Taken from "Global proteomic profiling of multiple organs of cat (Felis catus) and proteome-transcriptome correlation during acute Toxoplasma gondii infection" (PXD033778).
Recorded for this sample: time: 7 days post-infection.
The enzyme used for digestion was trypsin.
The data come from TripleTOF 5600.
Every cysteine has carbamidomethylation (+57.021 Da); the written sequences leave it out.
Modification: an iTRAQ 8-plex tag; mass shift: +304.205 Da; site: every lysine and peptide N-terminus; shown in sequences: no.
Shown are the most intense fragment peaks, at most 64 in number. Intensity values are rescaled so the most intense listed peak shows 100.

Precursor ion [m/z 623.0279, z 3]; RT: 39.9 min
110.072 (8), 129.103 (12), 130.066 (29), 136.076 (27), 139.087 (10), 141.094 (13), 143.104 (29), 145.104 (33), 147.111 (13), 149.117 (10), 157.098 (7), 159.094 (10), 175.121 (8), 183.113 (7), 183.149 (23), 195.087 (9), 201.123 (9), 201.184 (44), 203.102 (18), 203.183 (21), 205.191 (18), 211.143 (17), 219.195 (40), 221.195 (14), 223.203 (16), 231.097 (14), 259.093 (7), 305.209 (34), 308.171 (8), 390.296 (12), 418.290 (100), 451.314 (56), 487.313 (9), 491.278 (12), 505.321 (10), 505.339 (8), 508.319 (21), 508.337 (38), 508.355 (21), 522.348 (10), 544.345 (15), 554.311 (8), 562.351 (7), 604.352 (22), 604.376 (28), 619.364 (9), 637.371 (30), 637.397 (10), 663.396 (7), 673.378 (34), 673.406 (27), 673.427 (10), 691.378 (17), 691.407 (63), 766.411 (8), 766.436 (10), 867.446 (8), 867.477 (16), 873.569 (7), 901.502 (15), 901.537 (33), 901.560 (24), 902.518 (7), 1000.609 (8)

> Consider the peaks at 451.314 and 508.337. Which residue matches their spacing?
The spacing comes out at 57.023. That corresponds to glycine (G), residue mass 57.021.

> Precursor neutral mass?
The neutral mass is 1866.062 Da, from (m/z − 1.00728) × 3.

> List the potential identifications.
#1 IWSPLVTEEGK | firm, 99%

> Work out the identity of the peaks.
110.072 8 ?
129.103 12 ?
130.066 29 ?
136.076 27 ?
139.087 10 ?
141.094 13 ?
143.104 29 ?
145.104 33 ?
147.111 13 ?
149.117 10 ?
157.098 7 ?
159.094 10 imm(W)
175.121 8 ?
183.113 7 ?
183.149 23 ?
195.087 9 ?
201.123 9 ?
201.184 44 ?
203.102 18 ?
203.183 21 ?
205.191 18 ?
211.143 17 ?
219.195 40 ?
221.195 14 ?
223.203 16 ?
231.097 14 ?
259.093 7 ?
305.209 34 tag ion
308.171 8 ?
390.296 12 a1
418.290 100 b1
451.314 56 y1
487.313 9 ?
491.278 12 ?
505.321 10 ?
505.339 8 ?
508.319 21 ?
508.337 38 y2
508.355 21 ?
522.348 10 ?
544.345 15 ?
554.311 8 ?
562.351 7 ?
604.352 22 ?
604.376 28 b2
619.364 9 y3-H2O
637.371 30 y3
637.397 10 ?
663.396 7 ?
673.378 34 ?
673.406 27 b3-H2O
673.427 10 ?
691.378 17 ?
691.407 63 b3
766.411 8 ?
766.436 10 y4
867.446 8 ?
867.477 16 y5
873.569 7 ?
901.502 15 ?
901.537 33 b5
901.560 24 ?
902.518 7 ?
1000.609 8 b6

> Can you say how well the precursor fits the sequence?
The m/z should be 623.0310 in theory, so the error is -5.0 ppm.

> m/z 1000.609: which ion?
The peak at m/z 1000.609 is b6: the first 6 residues (IWSPLV), charge 1+.

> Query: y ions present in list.
y1, y2, y3, y4 and y5.